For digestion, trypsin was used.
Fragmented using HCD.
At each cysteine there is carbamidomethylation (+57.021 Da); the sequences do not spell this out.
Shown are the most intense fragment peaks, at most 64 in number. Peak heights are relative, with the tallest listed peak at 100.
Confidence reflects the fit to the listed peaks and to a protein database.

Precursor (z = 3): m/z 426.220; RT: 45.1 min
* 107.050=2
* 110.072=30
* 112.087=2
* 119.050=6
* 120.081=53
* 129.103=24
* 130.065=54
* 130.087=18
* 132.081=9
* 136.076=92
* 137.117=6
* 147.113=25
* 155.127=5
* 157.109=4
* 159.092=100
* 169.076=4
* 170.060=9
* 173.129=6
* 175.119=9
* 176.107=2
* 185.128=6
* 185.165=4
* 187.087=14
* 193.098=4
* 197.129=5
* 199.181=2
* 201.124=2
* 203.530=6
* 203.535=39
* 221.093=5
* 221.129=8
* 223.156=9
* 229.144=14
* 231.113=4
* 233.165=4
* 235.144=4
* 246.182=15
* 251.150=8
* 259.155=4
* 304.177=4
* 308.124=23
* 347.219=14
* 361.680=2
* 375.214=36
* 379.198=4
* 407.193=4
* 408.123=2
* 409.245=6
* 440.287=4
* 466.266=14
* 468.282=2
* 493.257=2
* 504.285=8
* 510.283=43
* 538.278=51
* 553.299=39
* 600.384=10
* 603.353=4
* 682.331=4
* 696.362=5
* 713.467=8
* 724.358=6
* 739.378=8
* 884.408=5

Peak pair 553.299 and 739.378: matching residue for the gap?
With a residue mass of 186.079, tryptophan (W) matches the gap of 186.079.

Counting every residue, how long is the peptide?
Peptide length = 10 residues.

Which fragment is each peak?
147.11 [y1], 246.18 [y2], 409.25 [y3], 466.27 [y4], 553.30 [y5], 739.38 [y6], 304.18 [b2], 375.21 [b3], 538.28 [b4], 724.36 [b5], 129.10 [y1-H2O], 130.09 [y1-NH3], 361.68 [y6-NH3^2+], 347.22 [a3], 510.28 [a4], 696.36 [a5], 193.10 [GY-CO internal], 221.09 [GY internal], 308.12 [SGY internal], 407.19 [SGYV internal], 112.09 [immonium R-NH3], 120.08 [immonium F], 136.08 [immonium Y], 159.09 [immonium W]

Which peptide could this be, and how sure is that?
* RFAYWSGYVK (confidence 0.99)